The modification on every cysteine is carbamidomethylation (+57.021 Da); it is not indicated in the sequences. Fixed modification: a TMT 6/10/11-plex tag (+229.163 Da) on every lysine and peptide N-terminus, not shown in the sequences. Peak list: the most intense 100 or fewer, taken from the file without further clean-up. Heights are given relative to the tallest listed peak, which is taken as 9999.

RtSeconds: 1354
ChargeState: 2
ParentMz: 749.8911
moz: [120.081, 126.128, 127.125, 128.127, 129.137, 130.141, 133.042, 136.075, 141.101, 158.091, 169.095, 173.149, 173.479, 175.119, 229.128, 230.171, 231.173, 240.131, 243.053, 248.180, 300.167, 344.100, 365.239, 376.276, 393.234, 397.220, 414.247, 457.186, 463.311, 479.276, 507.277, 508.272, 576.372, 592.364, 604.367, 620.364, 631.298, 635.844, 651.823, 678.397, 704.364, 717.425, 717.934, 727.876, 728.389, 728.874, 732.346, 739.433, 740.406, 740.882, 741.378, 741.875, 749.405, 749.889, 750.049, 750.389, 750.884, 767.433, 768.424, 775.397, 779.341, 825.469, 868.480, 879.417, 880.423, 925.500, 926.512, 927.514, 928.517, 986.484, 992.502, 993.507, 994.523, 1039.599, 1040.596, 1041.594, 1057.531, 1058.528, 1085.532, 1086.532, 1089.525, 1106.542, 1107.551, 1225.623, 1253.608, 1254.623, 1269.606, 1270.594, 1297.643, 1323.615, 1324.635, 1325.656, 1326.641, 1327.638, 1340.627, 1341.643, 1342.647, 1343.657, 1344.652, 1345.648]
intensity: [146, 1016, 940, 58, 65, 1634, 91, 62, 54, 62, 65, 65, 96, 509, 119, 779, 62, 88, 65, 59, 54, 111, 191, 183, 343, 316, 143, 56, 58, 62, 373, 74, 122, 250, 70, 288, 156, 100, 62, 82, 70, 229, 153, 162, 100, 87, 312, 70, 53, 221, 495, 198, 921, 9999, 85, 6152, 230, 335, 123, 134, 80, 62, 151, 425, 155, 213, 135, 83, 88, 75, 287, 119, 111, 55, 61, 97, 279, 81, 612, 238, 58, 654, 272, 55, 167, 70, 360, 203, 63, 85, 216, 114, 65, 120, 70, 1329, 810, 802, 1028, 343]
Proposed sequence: YNLFTGCPAAR
Assignment confidence: confident, 99%
Close rivals: nothing close
Modified residues: only the fixed ones | Precursor error: +5.0 ppm | Explained intensity: 75% | Backbone bonds with an ion: 9 of 10 | Protein's organism: Chlamydomonas reinhardtii
Peak assignments: 175.119 y1; 414.247 y4; 631.298 y6; 732.346 y7; 879.417 y8; 992.502 y9; 1106.542 y10; 393.234 b1; 507.277 b2; 620.364 b3; 767.433 b4; 868.480 b5; 925.500 b6; 1085.532 b7; 1253.608 b9; 158.091 y1-17; 229.128 y2-17; 300.167 y3-17; 397.220 y4-17; 1089.525 y10-17; 365.239 a1; 592.364 a3; 739.433 a4; 1057.531 a7; 1225.623 a9; 740.882 precursor-18(2+); 741.378 precursor-17(2+); 749.889 precursor(2+); 120.081 imm. F; 133.042 imm. C(cam); 136.075 imm. Y; 230.171 intact tag; 126.128 reporter ion; 127.125 reporter ion; 128.127 reporter ion; 129.137 reporter ion; 130.141 reporter ion; 231.173 intact tag+i; 741.875 precursor-17(2+)+i; 750.389 precursor(2+)+i; 880.423 y8+i; 926.512 b6+i; 927.514 b6+2i; 928.517 b6+3i; 993.507 y9+i; 1058.528 a7+i; 1086.532 b7+i; 1107.551 y10+i

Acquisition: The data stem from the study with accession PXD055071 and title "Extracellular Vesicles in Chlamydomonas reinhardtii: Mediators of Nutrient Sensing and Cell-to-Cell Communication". This one is from Chlamydomonas reinhardtii. Sample details: material: extracellular vesicles from culture medium. Digestion protease: trypsin. Fragmentation: HCD; instrument: Orbitrap Fusion.